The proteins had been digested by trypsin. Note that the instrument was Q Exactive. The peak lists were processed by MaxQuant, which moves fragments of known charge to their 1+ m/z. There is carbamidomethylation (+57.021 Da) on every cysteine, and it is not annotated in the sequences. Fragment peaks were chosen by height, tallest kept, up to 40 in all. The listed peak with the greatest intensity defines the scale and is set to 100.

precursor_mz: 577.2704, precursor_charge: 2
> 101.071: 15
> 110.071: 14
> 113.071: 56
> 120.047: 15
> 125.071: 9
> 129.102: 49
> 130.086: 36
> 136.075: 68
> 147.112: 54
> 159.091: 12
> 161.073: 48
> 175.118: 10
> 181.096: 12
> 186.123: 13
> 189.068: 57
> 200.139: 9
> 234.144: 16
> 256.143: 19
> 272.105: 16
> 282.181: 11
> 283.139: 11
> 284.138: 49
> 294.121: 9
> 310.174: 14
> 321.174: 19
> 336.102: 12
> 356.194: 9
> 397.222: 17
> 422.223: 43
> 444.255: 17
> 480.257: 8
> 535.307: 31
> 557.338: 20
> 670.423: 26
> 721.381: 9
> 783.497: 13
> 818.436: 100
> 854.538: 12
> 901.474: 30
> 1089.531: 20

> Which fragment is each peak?
129.102: y1-H2O; 130.086: y1-NH3; 147.112: y1; 159.091: immonium W; 161.073: a2; 189.068: b2; 234.144: y2; 256.143: internal-PW-CO; 272.105: b3-CH4SO; 284.138: internal-PW; 321.174: y3; 336.102: b3; 397.222: internal-PWI; 422.223: y4; 535.307: y5; 721.381: y6; 818.436: y7; 901.474: y8-CH4SO

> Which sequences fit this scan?
GMM(+15.99)PWITSSK
Chance of being right: 99%

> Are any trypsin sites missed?
None were missed.

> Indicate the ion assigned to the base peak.
m/z: 818.436 | Ion: y7 | Description: the last 7 residues (PWITSSK), charge 1+

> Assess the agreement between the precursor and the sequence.
The computed m/z is 577.2727; the error is therefore -3.9 ppm.

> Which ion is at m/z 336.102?
The identity of the m/z 336.102 peak is b3: the first 3 residues (GMM), charge 1+.